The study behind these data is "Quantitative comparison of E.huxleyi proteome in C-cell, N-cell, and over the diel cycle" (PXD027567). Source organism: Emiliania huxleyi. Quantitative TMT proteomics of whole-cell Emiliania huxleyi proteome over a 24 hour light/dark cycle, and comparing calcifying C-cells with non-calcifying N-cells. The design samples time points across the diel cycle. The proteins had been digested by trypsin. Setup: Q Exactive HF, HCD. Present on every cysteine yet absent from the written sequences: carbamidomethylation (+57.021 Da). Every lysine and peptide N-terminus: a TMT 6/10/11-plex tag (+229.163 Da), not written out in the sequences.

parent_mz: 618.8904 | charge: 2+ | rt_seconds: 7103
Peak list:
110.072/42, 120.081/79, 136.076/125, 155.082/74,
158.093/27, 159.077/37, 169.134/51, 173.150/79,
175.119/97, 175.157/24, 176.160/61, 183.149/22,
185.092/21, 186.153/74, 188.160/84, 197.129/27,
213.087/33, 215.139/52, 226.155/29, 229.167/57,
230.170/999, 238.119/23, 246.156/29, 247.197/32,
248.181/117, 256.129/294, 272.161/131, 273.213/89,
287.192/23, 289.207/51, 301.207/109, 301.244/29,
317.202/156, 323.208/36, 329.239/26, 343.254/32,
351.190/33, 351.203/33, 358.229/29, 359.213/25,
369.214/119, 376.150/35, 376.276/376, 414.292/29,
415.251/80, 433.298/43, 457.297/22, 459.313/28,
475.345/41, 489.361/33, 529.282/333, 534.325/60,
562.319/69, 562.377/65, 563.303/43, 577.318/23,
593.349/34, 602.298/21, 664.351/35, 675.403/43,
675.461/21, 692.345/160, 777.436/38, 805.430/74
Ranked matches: {"ANFISVK": "near certain"}
Elemental formula: C52[13C]8H99N11[15N]2O14
Matched intensity: 39%
Backbone bonds with an ion: 6 of 6
Neutral mass: 1235.766 Da
Identified fragments: imm. F (120.081), cleaved tag (230.170), a1 (273.213), b1 (301.207), y1 (376.276), b2 (415.251), y2 (475.345), a3 (534.325), b3 (562.319), y3 (562.377), b4 (675.403), y4 (675.461)